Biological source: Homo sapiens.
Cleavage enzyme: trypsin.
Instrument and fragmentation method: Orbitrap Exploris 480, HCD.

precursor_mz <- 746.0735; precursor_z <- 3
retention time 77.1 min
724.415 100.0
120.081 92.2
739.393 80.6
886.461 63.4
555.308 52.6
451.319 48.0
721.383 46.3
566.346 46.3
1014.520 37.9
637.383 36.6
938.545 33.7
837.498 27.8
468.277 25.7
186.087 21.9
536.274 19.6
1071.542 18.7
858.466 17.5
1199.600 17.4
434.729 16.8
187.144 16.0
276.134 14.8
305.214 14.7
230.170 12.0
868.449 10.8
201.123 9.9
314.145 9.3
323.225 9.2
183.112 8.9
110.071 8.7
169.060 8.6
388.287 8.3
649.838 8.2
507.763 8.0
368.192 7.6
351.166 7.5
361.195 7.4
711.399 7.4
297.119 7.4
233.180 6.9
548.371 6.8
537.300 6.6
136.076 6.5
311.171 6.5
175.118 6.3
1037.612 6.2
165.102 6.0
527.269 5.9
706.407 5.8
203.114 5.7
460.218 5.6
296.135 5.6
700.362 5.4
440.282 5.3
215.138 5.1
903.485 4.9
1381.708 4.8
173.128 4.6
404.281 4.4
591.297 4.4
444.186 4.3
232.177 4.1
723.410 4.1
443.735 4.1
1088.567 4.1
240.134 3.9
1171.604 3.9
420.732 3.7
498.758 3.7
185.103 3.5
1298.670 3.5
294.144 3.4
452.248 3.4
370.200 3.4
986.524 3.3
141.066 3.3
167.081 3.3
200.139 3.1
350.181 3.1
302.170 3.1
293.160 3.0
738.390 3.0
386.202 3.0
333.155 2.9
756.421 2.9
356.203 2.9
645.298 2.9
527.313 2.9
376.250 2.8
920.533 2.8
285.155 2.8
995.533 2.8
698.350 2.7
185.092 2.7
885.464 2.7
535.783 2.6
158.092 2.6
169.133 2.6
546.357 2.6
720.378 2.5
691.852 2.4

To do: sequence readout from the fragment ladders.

Precursor m/z = 746.0735, charge = 3+, neutral mass = 2235.199 Da.

From the C-terminus, the y series, with water plus one proton (19.018) as its origin:
y1 451.319: +432.301 = K(+304.21)
y2 566.346: +115.027 = D
y3 637.383: +71.037 = A
y4 724.415: +87.032 = S
y5 837.498: +113.083 = L/I
y6 938.545: +101.047 = T
y7 1037.612: +99.067 = V
Subtracting the last y ion from MH+: 1198.59 = a gap of unknown composition

b series (read from the N-terminus; start 1.007, a proton):
b1 468.277: +467.270 = Y with the terminal +304.21
b2 555.308: +87.031 = S
b4 739.393: +184.085 = a gap (could be P + S, in either order)
b5 886.461: +147.068 = F
b6 1014.520: +128.059 = Q
b7 1071.542: +57.022 = G
b8 1199.600: +128.058 = Q
b9 1298.670: +99.070 = V

These steps get as far as [TMTpro]-YS[gap 184.085]FQGQVTLSADK[TMTpro], leaving the gaps open. L stands for leucine or isoleucine, which have the same mass.

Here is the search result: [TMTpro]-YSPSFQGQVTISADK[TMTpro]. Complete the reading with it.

Gap 184.085 -> PS (184.085)
Its calculated mass is 2235.203 Da, and the precursor gives 2235.199.

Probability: 99%
Peak labels: 120.081 [immonium F], 136.076 [immonium Y], 158.092 [internal QG-CO], 167.081 [internal SP-H2O], 173.128 [internal VT-CO], 183.112 [internal VT-H2O], 185.092 [internal SP], 186.087 [internal QG], 187.144 [internal TI-CO], 201.123 [internal VT], 215.138 [internal TI], 276.134 [internal FQ], 285.155 [internal GQV], 302.170 [internal TIS], 305.214 [cleaved tag], 314.145 [internal QGQ], 333.155 [internal FQG], 386.202 [internal GQVT], 440.282 [a1+], 451.319 [y1+], 460.218 [internal PSFQ], 468.277 [b1+], 527.313 [a2+], 537.300 [b2-H2O+], 555.308 [b2+], 566.346 [y2+], 637.383 [y3+], 645.298 [internal PSFQGQ], 706.407 [y4-H2O+], 711.399 [a4+], 721.383 [b4-H2O+], 724.415 [y4+], 739.393 [b4+], 837.498 [y5+], 858.466 [a5+], 868.449 [b5-H2O+], 886.461 [b5+], 920.533 [y6-H2O+], 938.545 [y6+], 986.524 [a6+], 1014.520 [b6+], 1037.612 [y7+], 1071.542 [b7+], 1171.604 [a8+], 1199.600 [b8+], 1298.670 [b9+], 1381.708 [b10-H2O+]